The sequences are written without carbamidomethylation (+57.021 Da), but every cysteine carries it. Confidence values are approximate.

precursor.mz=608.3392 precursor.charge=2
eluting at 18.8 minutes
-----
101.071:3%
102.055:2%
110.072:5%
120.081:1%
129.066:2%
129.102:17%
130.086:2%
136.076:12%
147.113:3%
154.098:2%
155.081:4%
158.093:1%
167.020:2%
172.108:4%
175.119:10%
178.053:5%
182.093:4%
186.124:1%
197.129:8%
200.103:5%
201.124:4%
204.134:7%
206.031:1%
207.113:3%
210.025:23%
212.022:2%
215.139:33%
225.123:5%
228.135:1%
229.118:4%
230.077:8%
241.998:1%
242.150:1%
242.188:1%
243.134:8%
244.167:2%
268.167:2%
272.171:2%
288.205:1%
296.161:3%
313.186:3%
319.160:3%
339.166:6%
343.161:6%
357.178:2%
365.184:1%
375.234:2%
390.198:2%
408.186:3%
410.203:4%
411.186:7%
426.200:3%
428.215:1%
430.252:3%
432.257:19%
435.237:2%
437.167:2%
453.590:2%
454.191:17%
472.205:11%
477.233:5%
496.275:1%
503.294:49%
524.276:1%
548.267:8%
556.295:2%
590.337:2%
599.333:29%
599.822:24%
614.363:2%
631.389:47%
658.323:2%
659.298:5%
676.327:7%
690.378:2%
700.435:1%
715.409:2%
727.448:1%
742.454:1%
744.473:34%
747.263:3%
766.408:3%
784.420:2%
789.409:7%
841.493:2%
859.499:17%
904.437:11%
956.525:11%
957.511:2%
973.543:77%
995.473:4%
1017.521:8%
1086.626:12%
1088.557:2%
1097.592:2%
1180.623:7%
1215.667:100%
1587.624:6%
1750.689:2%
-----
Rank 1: EINDLKAGSLR - 99%
Molecular formula: C51H90N16O18 | Mass error: +1.6 ppm | From protein: CBS domain containing protein (ACA1_077280, L8GM13) | Protein positions: 174-184
Labelled peaks:
175.119: y1 +R
288.205: y2 +L
375.234: y3 +S
432.257: y4 +G
503.294: y5 +A
631.389: y6 +K
744.473: y7 +L
859.499: y8 +D
430.252: y8++
973.543: y9 +N
1086.626: y10 +I
243.134: b2 +EI
357.178: b3 +N
472.205: b4 +D
784.420: b7 +LKA
158.093: y1-NH3
614.363: y6-NH3
727.448: y7-NH3
841.493: y8-H2O
225.123: b2-H2O
339.166: b3-H2O
454.191: b4-H2O
766.408: b7-H2O
102.055: a1
215.139: a2
599.333: precursor-H2O++
599.822: precursor-NH3++
1215.667: precursor
101.071: int(AG-CO)
129.066: int(AG)
201.124: int(SL)
228.135: int(IN)
229.118: int(DL)
230.077: int(ND)
242.188: int(LK)
343.161: int(IND)
Further peaks fit a co-eluting peptide: QAIDIQASADGK (2+, m/z 608.81): y1 147.113, b2 200.103, y2 204.134, b3 313.186, y3 319.160, y4 390.198, b4 428.215, y5 477.233, y6 548.267, y7 676.327, y8 789.409, y9 904.437, y10 1017.521, y11 1088.557

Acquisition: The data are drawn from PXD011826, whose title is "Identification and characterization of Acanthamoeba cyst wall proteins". The biological material was derived from Acanthamoeba castellanii str. Neff. Experimental condition: strain: Neff; material: purified mature cyst walls. Protease used: trypsin.